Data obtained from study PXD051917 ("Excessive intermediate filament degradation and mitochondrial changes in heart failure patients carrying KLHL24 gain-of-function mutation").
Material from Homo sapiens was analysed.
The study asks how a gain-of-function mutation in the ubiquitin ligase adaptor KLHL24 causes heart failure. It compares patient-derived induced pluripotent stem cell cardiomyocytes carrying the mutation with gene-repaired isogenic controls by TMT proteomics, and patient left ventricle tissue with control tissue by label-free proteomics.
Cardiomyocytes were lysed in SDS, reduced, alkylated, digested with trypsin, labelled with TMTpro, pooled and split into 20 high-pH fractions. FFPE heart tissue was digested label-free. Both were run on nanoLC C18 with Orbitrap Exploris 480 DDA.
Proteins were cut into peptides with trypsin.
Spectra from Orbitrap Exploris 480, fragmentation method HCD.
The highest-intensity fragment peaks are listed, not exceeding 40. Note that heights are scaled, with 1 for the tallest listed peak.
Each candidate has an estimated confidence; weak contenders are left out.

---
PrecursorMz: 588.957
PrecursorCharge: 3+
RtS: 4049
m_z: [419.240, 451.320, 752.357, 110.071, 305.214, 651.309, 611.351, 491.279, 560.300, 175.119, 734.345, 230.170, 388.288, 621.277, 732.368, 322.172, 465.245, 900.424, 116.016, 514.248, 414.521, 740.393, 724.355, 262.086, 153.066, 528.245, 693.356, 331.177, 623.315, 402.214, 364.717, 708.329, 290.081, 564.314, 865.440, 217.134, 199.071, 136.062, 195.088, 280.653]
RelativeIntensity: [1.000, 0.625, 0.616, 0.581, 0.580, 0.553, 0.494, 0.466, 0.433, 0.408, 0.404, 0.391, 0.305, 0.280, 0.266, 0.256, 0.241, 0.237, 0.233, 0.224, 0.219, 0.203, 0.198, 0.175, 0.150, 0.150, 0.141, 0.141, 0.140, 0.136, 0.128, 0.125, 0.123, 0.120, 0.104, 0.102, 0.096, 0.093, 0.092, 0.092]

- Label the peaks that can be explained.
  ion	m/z
y1	451.32
y2	611.35
y3	740.39
y4	900.42
b2	491.28
b3	651.31
b4	752.36
b5	865.44
b4-H2O	734.35
a3	623.32
cleaved tag	305.21

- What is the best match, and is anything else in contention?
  {"[+304.2071]-DAC[+57.0215]TIC[+57.0215]EC[+57.0215]K[+304.2071]": "confident"}